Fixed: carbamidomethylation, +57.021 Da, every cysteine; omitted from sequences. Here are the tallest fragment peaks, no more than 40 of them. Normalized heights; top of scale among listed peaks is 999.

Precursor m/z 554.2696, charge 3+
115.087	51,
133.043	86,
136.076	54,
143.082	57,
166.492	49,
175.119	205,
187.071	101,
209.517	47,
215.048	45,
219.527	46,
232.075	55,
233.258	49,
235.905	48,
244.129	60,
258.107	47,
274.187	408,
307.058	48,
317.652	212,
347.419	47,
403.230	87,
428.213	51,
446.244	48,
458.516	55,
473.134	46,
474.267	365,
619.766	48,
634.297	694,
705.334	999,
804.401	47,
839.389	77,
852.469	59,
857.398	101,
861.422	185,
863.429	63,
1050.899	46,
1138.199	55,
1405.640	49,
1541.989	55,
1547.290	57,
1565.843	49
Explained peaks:
ion	m/z
y1	175.12
y2	274.19
y3	403.23
y4	474.27
y5	634.30
y5^2+	317.65
y6	705.33
y7	804.40
y8	861.42
b2	143.08
b3	244.13
b9	857.40
b9-H2O	839.39
a2	115.09
internal-DA	187.07
internal-AC	232.08
internal-AEG	258.11
internal-LQDA	428.21
imm. C(cam)	133.04
ID: AATLQDAEGVACAEVR
Confidence: 0.99
Alternatives: none
Modifications: only the fixed ones | Monoisotopic mass: 1659.7886 Da | Error: -1.0 ppm | Cleavages seen: 10 of 15 | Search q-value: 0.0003 | Observed mass: 1659.787 Da | Stretches of unproven order: L4-E8

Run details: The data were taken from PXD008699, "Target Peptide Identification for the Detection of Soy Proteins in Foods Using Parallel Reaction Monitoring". The analysed material came from Glycine max. Recorded for this sample: material: seed (soy ingredient); extract: Tris-HCl urea DTT PVPP buffer, tryptic digest. Protein cleavage by trypsin. Instrument and fragmentation method: Q Exactive, HCD.